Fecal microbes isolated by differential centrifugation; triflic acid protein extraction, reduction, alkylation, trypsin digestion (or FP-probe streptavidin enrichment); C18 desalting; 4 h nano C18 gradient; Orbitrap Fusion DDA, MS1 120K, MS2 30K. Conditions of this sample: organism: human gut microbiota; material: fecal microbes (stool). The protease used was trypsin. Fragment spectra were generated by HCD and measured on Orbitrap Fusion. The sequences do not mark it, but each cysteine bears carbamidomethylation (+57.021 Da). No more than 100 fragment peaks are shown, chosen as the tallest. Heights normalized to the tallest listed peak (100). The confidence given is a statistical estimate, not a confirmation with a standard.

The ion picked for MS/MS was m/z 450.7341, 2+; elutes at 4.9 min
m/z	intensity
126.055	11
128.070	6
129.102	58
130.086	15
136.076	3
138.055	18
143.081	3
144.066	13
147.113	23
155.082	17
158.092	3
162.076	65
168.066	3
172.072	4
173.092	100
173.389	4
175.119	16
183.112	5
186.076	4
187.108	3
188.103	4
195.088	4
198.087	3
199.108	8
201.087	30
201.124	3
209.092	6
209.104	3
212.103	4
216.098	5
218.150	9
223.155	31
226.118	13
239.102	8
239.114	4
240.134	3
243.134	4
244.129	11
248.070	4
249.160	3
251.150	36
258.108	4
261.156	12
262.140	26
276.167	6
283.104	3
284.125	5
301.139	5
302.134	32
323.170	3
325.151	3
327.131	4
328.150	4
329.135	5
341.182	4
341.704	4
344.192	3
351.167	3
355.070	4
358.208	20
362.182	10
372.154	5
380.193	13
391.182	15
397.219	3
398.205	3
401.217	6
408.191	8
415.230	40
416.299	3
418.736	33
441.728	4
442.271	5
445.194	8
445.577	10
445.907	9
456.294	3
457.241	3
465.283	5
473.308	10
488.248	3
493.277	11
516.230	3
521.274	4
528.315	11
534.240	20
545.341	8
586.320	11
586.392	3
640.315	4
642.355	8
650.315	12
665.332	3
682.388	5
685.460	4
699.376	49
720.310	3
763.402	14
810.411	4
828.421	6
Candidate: IHELM(ox)NK
Assignment confidence: high, 85%
Next best: HIELM(ox)NK - very low, 10%
These differ by one swap of neighbours.
Mods: oxidation on M5
Chemical formula: C38H65N11O12S
Calculated monoisotopic mass: 899.4535 Da
Error: +0.2 ppm
Share of listed intensity explained: 28%
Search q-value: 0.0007
Precursor neutral mass: 899.454 Da
Order taken from the database: I1-H2
Annotation for the first candidate: 129.10 y1-H2O, 251.15 b2, 418.74 precursor-CH4SO 2+, 223.16 a2, 147.11 y1, 130.09 y1-NH3, 380.19 b3, 261.16 y2, 650.32 y5, 586.32 y5-CH4SO, 244.13 y2-NH3, 493.28 b4, 362.18 b3-H2O, 408.19 y3, 465.28 a4, 521.27 y4, 640.32 b5, 441.73 precursor-H2O 2+, 344.19 y3-CH4SO